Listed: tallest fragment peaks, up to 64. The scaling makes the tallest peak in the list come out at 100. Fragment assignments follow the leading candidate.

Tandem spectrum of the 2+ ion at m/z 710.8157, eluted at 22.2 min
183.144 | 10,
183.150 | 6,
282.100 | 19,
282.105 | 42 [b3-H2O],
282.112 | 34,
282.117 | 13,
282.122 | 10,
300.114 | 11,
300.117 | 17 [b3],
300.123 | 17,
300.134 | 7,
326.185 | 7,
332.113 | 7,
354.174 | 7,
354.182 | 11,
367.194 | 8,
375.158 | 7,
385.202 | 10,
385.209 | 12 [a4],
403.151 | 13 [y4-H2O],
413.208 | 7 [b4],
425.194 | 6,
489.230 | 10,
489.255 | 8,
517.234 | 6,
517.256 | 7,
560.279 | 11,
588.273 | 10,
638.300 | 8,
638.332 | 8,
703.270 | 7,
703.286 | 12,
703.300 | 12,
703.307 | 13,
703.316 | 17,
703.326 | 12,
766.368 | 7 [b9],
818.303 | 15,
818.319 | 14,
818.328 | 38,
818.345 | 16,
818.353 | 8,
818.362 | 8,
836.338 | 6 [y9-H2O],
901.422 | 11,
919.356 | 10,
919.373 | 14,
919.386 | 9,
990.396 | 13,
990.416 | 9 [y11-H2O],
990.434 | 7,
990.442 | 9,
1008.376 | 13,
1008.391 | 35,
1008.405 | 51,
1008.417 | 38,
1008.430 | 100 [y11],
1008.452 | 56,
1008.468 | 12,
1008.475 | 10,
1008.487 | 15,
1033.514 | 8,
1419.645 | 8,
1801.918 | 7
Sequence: DSPIPGAGAYADDTA
Reliability: 0.60
Alternatives: none close

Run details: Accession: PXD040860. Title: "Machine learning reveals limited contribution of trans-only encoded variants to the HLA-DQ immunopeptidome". Material from Homo sapiens was analysed. Prep note: protease digestion skipped. Mass spectrometer: TripleTOF 5600.